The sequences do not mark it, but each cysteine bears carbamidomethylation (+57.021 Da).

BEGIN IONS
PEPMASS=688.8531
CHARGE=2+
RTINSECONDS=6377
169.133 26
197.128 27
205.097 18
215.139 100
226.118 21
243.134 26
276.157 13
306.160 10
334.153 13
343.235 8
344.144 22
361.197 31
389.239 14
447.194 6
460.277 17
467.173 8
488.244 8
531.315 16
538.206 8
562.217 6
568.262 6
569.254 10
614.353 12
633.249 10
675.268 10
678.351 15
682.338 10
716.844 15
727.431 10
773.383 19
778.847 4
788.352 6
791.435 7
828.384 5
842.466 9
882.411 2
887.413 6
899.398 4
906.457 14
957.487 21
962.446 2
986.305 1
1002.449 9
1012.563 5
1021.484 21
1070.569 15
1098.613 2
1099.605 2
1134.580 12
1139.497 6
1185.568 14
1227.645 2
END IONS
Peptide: EILDDLM[+15.9949]AAIEK
Certainty: 99%
Modified residues: oxidation on M7; Elemental formula: C59H101N13O22S; Precursor mass error: +0.8 ppm; Intensity explained: 53%; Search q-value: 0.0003; Protein's organism: Salmo salar; Measured neutral mass: 1375.692 Da
Explained peaks:
m/z 215.139: a2
m/z 243.134: b2
m/z 276.157: y2
m/z 344.144: int LDD
m/z 389.239: y3
m/z 447.194: int DLM[+15.9949]A
m/z 460.277: y4
m/z 531.315: y5
m/z 568.262: b5-H2O
m/z 614.353: y6-CH4SO
m/z 678.351: y6
m/z 727.431: y7-CH4SO
m/z 791.435: y7
m/z 828.384: b7-H2O
m/z 842.466: y8-CH4SO
m/z 906.457: y8
m/z 957.487: y9-CH4SO
m/z 1021.484: y9
m/z 1070.569: y10-CH4SO
m/z 1134.580: y10

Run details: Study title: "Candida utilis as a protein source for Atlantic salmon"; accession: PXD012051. Sample: Salmo salar. Experimental condition: material: blood plasma. Protein cleavage by trypsin. Measurements were performed with Q Exactive as the instrument.